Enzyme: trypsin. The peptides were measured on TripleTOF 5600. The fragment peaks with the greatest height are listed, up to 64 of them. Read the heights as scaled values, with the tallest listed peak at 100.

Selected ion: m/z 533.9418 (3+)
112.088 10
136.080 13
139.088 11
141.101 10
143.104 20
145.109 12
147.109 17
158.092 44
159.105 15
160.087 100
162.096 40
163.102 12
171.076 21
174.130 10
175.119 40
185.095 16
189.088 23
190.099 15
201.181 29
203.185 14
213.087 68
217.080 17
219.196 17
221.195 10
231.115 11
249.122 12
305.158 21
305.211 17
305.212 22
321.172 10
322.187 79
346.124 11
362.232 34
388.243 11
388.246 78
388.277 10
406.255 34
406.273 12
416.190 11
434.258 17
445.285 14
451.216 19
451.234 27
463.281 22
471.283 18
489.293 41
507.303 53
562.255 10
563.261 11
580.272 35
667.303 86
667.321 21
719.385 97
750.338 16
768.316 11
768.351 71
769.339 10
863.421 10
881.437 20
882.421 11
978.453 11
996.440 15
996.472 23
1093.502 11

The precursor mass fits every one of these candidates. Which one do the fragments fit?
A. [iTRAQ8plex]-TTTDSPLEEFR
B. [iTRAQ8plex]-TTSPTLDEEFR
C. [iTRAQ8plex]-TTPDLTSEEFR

Which one? C, [iTRAQ8plex]-TTPDLTSEEFR. Compare the matched b and y ions: 7 for A, 7 for B and 12 for C.

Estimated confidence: 99%
Matched peaks:
* 112.088 = imm R-NH3
* 158.092 = y1-NH3
* 171.076 = internal TS-H2O
* 175.119 = y1
* 189.088 = internal TS
* 213.087 = internal PD
* 217.080 = internal SE
* 305.158 = y2-NH3
* 305.212 = whole tag
* 322.187 = y2
* 346.124 = internal SEE
* 406.255 = b1
* 451.234 = y3
* 489.293 = b2-H2O
* 507.303 = b2
* 562.255 = y4-H2O
* 580.272 = y4
* 667.303 = y5
* 719.385 = b4
* 750.338 = y6-H2O
* 768.351 = y6
* 863.421 = y7-H2O
* 881.437 = y7
* 978.453 = y8-H2O
* 996.472 = y8
* 1093.502 = y9